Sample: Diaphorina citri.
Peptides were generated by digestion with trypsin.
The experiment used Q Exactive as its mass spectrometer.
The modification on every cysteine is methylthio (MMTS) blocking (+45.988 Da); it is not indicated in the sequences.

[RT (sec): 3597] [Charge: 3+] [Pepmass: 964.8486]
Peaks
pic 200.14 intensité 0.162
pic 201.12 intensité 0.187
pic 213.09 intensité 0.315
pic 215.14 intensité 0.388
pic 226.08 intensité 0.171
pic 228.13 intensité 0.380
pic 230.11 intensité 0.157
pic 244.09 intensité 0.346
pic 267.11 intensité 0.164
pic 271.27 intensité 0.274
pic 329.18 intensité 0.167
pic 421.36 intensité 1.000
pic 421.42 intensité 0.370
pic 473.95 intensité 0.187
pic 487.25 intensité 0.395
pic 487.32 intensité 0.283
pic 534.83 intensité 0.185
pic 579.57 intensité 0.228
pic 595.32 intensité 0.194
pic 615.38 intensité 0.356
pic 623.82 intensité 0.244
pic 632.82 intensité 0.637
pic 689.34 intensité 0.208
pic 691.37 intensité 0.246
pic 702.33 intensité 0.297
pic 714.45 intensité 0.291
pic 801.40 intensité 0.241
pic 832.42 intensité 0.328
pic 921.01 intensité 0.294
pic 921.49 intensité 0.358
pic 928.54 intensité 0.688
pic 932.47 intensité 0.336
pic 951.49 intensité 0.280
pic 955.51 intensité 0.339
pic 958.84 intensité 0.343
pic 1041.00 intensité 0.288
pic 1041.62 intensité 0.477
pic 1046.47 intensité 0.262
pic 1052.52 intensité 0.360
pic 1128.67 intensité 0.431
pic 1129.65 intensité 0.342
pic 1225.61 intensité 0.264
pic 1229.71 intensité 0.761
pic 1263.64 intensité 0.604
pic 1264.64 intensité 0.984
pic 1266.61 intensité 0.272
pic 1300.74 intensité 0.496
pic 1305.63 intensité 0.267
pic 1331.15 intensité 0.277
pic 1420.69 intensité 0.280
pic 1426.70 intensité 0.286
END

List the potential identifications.
1) TINEDKIHTPDLGGTATSIDVVQNIIK [99%]

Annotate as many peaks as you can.
487.32 -> y4 | 615.38 -> y5 | 714.45 -> y6 | 928.54 -> y8 | 1041.62 -> y9 | 1128.67 -> y10 | 1229.71 -> y11 | 1300.74 -> y12 | 921.01 -> y18²⁺ | 215.14 -> b2 | 329.18 -> b3 | 951.49 -> b8 | 1052.52 -> b9 | 632.82 -> b11²⁺ | 832.42 -> b16²⁺ | 623.82 -> b11-H2O²⁺ | 958.84 -> parent-H2O³⁺ | 200.14 -> IN-CO internal | 201.12 -> SI internal | 213.09 -> PD internal | 226.08 -> NE-H2O internal | 228.13 -> IN internal | 230.11 -> GTA internal | 244.09 -> NE internal

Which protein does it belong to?
Isocitrate dehydrogenase [NAD] subunit gamma, mitochondrial-like isoform X1 (LOC103516741, A0A1S4EKI7), residues 344 to 370.

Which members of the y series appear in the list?
y4, y5, y6, y8, y9, y10, y11, y12 and y18.

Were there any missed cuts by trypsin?
1, after K6.

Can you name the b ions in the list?
b2, b3, b8, b9, b11 and b16.